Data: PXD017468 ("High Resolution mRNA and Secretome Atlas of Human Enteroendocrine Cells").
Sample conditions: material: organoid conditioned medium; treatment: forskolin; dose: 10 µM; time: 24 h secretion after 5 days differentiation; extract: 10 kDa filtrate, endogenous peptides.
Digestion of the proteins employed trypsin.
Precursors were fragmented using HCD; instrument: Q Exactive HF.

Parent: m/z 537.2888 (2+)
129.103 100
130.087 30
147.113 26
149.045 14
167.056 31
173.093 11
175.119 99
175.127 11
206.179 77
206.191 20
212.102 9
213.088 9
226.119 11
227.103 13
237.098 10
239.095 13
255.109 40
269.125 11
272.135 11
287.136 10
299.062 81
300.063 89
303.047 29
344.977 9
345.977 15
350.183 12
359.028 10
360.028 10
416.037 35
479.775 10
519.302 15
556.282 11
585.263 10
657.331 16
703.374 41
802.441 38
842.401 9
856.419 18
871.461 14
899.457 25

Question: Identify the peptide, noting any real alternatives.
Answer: DRVGQTIER - very high, 99%

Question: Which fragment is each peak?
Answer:
mz,ion
175.119,y1
255.109,b2-NH3
272.135,b2
287.136,y2-NH3
479.775,y8++
556.282,b5
657.331,b6
703.374,y6
802.441,y7
871.461,a8
899.457,b8